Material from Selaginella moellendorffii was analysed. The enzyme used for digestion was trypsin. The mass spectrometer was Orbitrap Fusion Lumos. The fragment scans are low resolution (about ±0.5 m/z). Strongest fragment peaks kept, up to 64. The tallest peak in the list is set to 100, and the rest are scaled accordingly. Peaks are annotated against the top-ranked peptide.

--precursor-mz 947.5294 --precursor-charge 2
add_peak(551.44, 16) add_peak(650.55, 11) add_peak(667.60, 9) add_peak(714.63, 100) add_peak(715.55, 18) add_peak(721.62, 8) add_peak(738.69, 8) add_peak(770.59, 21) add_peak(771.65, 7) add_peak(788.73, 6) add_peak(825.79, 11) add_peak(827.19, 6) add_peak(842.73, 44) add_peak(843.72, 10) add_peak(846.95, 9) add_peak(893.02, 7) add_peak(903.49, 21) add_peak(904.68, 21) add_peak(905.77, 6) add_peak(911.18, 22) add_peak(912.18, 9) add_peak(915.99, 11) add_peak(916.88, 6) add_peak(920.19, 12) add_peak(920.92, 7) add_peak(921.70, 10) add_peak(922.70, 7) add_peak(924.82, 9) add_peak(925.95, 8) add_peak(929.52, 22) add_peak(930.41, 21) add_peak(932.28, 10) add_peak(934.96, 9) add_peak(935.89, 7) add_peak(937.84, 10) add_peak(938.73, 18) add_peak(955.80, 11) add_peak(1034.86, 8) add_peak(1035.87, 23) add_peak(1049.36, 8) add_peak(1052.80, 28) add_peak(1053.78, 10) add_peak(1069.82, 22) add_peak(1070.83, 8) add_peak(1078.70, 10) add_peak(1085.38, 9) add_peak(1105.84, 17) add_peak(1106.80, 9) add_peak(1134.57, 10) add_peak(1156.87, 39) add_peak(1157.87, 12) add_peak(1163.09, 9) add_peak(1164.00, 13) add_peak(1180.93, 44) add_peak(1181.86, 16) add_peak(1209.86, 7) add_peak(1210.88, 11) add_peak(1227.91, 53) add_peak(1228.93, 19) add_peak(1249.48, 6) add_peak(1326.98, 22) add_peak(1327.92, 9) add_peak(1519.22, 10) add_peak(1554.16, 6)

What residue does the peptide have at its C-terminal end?
R = arginine.

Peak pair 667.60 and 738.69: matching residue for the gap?
Gap 71.09: alanine (A), residue mass 71.04.

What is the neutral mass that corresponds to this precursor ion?
1893.044 Da; that is (m/z − 1.00728) times 2.

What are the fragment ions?
| m/z | ion |
|---|---|
| 714.63 | y7 |
| 842.73 | y8 +Q |
| 955.80 | y9 +I |
| 1069.82 | y10 +N |
| 1156.87 | y11 +S |
| 1227.91 | y12 +A |
| 1326.98 | y13 +V |
| 1554.16 | y15 +NL |
| 827.19 | y16++ +V |
| 667.60 | b6 |
| 738.69 | b7 +A |
| 825.79 | b8 +S |
| 1052.80 | b10 +NI |
| 1180.93 | b11 +Q |
| 1519.22 | b14 +PLQ |
| 1209.86 | y12-H2O |
| 1210.88 | y12-NH3 |
| 650.55 | b6-NH3 |
| 721.62 | b7-NH3 |
| 921.70 | b9-H2O |
| 1034.86 | b10-H2O |
| 1035.87 | b10-NH3 |
| 715.55 | y7 M+1 |
| 843.72 | y8 M+1 |
| 1053.78 | b10 M+1 |
| 1070.83 | y10 M+1 |
| 1157.87 | y11 M+1 |
| 1181.86 | b11 M+1 |
| 1228.93 | y12 M+1 |
| 1327.92 | y13 M+1 |

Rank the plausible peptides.
QIVNLVASNIQPLQSGGR
Confidence: firm, 99%

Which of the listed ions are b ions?
b6, b7, b8, b10, b11 and b14.